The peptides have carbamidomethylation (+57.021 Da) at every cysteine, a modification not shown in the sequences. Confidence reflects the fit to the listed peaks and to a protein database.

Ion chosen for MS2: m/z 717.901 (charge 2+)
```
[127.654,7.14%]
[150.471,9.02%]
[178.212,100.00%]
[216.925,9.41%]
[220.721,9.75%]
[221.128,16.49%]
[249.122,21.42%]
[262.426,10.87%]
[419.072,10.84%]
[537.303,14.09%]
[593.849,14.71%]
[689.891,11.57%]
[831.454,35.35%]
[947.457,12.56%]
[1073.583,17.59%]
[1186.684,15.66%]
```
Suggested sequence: TFIK(gg)DDTLLVR
Estimated confidence: 90%
Formula: C64H107N17O20
Calculated monoisotopic mass: 1433.7878 Da
Explained intensity: 43%
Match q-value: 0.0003
Organism: Homo sapiens
Neutral mass: 1433.787 Da
Stretches of unproven order: T1-F2, D5-R11
Interpreted peaks: 221.128 = a2, 249.122 = b2, 537.303 = y8++, 593.849 = y9++, 831.454 = y7, 1073.583 = y8, 1186.684 = y9

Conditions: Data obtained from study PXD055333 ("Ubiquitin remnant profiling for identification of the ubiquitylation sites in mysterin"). Sample source (organism): Homo sapiens. The sample: strain: HEK293T; material: cells; genotype: mysterin RING finger mutant (H4014N) overexpression; extract: K-ε-GG ubiquitin remnant peptide enrichment. The proteins had been digested by trypsin. Instrument = Orbitrap Fusion Lumos; fragmentation = HCD.